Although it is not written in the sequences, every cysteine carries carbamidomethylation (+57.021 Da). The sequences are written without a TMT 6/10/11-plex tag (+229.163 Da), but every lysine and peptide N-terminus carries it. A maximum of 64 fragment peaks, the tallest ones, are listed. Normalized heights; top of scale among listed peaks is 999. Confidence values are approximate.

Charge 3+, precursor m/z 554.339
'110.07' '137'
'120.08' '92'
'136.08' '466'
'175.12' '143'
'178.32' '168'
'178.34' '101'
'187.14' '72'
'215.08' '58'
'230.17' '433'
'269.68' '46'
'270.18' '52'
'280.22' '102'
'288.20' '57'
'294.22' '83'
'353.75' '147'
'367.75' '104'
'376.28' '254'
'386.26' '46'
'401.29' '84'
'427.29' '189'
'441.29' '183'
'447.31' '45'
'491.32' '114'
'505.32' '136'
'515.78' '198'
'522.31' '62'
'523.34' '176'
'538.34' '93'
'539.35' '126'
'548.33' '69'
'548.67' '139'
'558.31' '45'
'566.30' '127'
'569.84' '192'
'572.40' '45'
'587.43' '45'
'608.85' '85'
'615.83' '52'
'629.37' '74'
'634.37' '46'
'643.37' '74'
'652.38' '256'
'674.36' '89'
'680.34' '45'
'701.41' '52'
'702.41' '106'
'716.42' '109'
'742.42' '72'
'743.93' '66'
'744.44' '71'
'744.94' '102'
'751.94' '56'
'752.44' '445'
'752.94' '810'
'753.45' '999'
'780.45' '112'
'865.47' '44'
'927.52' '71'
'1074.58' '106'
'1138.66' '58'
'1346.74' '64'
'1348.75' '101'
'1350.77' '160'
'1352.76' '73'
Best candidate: KFFQEFK - firm
Formula: C73[13C]12H128N13[15N]3O17
Calculated mass: 1659.9957 Da
Intensity explained: 29%
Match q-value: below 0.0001
Protein's organism: Homo sapiens
Annotated peaks:
230.17,cleaved tag
652.38,y3
376.28,y1
569.84,b5++
441.29,b3++
523.34,y2
548.67,precursor-NH3+++
505.32,b4++
780.45,y4
1074.58,y6
367.75,b2++
120.08,imm(F)
294.22,b1++
643.37,b6++
927.52,y5
548.33,precursor-H2O+++
1138.66,b5
634.37,y3-H2O
587.43,b1

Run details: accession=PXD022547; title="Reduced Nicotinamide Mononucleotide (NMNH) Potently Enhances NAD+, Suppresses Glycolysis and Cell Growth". The analysed material came from Homo sapiens. Sample details: material: cultured cells. Proteolysis was carried out with trypsin. MS2 spectra: HCD, acquired on Orbitrap Fusion Lumos.